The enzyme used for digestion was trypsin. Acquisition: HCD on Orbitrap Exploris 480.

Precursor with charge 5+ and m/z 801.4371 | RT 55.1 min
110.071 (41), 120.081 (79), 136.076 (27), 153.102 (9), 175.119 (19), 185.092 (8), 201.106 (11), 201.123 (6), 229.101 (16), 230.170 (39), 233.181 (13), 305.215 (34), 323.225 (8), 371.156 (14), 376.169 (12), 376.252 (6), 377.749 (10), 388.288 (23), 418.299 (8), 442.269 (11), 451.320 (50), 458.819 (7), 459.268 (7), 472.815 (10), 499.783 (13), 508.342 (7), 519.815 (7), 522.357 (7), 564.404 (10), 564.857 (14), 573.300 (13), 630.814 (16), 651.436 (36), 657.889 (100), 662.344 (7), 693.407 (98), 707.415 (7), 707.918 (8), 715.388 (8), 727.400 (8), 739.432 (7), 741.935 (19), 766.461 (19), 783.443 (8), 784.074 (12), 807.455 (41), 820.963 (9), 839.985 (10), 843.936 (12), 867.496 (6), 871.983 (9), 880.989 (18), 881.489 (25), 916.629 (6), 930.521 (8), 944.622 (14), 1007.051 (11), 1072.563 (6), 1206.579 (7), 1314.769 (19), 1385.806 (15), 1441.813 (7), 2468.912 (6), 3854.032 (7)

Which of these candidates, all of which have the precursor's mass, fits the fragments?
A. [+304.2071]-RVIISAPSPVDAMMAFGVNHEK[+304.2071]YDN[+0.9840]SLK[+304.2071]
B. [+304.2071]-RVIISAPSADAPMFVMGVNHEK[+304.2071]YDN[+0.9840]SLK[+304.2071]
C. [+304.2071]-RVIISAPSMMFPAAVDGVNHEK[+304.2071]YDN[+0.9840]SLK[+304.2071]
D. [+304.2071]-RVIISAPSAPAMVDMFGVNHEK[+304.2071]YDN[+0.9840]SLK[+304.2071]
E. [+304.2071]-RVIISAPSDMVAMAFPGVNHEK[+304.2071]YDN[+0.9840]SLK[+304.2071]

The answer is [+304.2071]-RVIISAPSADAPMFVMGVNHEK[+304.2071]YDN[+0.9840]SLK[+304.2071], option B. How many b and y ions match? 10 for A, 20 for B, 10 for C, 10 for D and 10 for E.

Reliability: very high
Fragment ions:
110.071	imm H
120.081	imm F
136.076	imm Y
185.092	internal PS
201.106	internal PM-28
201.123	internal IS
229.101	internal PM
305.215	whole tag
371.156	internal PSAD
376.169	internal PMF
451.320	y(1)
472.815	b(6)(2+)
564.404	y(2)
564.857	b(8)(2+)
651.436	y(3)
657.889	b(10)(2+)
693.407	b(11)(2+)
715.388	y(13)(3+)
741.935	b(12)(2+)
766.461	y(4)
807.455	b(13)(2+)
871.983	y(9)(2+)
880.989	b(14)(2+)
881.489	y(5)
916.629	a(6)
930.521	b(15)(2+)
944.622	b(6)
1007.051	y(12)(2+)
1072.563	y(13)(2+)
1314.769	b(10)
1385.806	b(11)